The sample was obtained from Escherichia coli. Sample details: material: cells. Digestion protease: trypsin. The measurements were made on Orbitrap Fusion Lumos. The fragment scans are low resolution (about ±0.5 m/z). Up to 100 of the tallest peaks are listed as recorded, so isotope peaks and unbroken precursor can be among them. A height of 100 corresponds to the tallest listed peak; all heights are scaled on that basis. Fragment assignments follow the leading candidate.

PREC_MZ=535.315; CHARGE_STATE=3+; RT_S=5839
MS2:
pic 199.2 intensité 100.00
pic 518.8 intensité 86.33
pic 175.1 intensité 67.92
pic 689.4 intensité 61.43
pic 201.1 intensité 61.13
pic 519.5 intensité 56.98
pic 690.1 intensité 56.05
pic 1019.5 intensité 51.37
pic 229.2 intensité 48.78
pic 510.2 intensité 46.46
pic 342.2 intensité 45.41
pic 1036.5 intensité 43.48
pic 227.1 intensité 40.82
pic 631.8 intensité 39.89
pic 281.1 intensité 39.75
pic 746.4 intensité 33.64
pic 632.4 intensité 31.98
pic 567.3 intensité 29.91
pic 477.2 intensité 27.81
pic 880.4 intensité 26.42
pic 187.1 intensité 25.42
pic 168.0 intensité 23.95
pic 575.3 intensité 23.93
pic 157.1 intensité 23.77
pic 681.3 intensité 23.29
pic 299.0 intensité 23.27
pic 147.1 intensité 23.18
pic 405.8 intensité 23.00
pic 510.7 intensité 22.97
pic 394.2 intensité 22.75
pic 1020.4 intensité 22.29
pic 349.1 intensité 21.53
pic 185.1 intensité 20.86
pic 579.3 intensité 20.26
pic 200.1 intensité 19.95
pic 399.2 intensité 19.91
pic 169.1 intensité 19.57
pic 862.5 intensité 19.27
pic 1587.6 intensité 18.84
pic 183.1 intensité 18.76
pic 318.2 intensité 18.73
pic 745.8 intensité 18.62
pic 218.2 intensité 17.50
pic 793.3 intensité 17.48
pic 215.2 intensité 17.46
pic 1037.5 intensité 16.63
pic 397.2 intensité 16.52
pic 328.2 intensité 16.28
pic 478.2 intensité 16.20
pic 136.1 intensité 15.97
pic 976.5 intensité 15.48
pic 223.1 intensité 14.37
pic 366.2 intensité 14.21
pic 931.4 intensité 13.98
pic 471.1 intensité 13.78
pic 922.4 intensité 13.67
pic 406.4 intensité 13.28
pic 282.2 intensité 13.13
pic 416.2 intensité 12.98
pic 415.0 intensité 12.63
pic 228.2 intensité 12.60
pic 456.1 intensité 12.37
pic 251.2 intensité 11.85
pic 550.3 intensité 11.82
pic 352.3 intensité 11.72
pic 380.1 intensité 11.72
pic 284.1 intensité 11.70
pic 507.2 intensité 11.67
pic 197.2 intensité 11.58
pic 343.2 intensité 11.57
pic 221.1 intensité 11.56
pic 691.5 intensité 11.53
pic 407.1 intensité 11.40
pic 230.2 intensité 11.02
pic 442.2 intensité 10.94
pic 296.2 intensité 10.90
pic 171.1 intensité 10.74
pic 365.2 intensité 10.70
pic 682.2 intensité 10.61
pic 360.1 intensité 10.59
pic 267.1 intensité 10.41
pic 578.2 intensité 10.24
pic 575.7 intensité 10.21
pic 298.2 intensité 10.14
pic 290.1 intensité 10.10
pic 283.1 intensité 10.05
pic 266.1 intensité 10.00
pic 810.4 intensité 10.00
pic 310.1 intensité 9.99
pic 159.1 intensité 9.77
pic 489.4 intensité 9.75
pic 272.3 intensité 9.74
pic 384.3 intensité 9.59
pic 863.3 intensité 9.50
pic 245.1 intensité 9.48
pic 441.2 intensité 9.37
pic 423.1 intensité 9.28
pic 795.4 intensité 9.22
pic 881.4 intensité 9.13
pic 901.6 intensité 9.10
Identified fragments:
m/z 199.2: a2
m/z 518.8: y8^2
m/z 175.1: y1
m/z 689.4: y11^2
m/z 342.2: b3
m/z 1036.5: y8
m/z 227.1: b2
m/z 631.8: y10^2
m/z 575.3: y9^2
m/z 405.8: y6^2
m/z 579.3: y4-NH3
m/z 745.8: y12^2
m/z 1037.5: y8+i
m/z 550.3: b5-H2O
m/z 442.2: y3-NH3
m/z 810.4: y6
m/z 441.2: y3-H2O
Possible identities:
- ILDIIPETLHQRR (99%)
Elemental formula: C71H122N22O20
Calculated mass: 1602.9206 Da
Matched intensity: 29%
Bond coverage: 7 of 12